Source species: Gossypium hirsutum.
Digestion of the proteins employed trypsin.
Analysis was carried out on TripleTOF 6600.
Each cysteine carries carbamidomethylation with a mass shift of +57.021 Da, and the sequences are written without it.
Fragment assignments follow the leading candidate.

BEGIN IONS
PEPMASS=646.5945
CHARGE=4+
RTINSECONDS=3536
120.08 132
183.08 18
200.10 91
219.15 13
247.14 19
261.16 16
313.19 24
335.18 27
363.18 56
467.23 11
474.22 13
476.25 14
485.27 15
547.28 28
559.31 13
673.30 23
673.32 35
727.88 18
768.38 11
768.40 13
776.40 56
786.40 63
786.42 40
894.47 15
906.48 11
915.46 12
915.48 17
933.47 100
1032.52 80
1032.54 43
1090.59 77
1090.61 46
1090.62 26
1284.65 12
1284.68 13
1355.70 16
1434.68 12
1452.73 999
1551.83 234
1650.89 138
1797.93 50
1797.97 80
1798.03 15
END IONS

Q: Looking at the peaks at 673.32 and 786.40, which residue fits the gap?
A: A gap of 113.08 fits leucine or isoleucine (L/I), residue mass 113.08.

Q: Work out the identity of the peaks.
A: 261.16 y2 +NK, 476.25 y4 +SQ, 547.28 y5 +A, 894.47 y8 +TFV, 1090.59 y10 +PV, 1284.68 y12 +GH, 1355.70 y13 +A, 1452.73 y14 +P, 1551.83 y15 +V, 1650.89 y16 +V, 1797.97 y17 +F, 200.10 b2 +AQ, 313.19 b3 +L, 673.32 b7, 786.40 b8 +I, 933.47 b9 +F, 1032.54 b10 +V, 776.40 y7-NH3, 183.08 b2-NH3, 768.38 b8-H2O, 915.46 b9-H2O, 219.15 int FV-CO, 247.14 int FV, 363.18 int PAGH, 120.08 Imm-F

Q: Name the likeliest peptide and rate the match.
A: AQLSTGDIFVVPAGHPVTFVASQNK 99%

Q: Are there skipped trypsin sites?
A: It has none.

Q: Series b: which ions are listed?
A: b2, b3, b7, b8, b9 and b10.